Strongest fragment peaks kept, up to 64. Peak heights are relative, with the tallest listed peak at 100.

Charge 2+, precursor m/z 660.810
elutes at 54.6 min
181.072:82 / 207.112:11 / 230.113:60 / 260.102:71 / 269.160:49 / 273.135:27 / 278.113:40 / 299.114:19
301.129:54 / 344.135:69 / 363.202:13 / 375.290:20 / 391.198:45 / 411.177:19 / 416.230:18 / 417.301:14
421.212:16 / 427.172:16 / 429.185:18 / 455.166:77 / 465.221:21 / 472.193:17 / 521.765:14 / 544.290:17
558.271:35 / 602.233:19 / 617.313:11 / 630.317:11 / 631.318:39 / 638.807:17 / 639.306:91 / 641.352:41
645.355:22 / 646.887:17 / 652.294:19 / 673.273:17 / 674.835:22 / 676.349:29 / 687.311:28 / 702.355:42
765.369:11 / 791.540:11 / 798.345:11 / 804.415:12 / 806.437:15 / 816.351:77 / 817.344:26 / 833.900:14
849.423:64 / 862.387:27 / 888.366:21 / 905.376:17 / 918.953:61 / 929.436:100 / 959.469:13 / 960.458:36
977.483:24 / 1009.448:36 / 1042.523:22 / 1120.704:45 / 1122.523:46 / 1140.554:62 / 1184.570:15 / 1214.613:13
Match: [Carbamyl]-HYQFASGAFLH - near certain
Intensity explained: 33% | From protein: Programmed cell death 6-interacting protein (PDCD6IP, Q8WUM4)
Assignments:
181.072 b1
455.166 b3-NH3
344.135 b2
849.423 y8
1140.554 y10
269.160 y2
702.355 y7
631.318 y6
960.458 y9-NH3
977.483 y9
888.366 b8-NH3
652.294 precursor-NH3 2+
602.233 b4-NH3
416.230 y3
544.290 y5
673.273 b5-NH3
472.193 b3
959.469 y9-H2O

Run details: The sample was prepared from Homo sapiens. The sample: strain: BT-474; material: cultured breast cancer cells; extract: full proteome, hydrophilic strong anion exchange fractionation; fraction: 18. Fragmentation technique: HCD.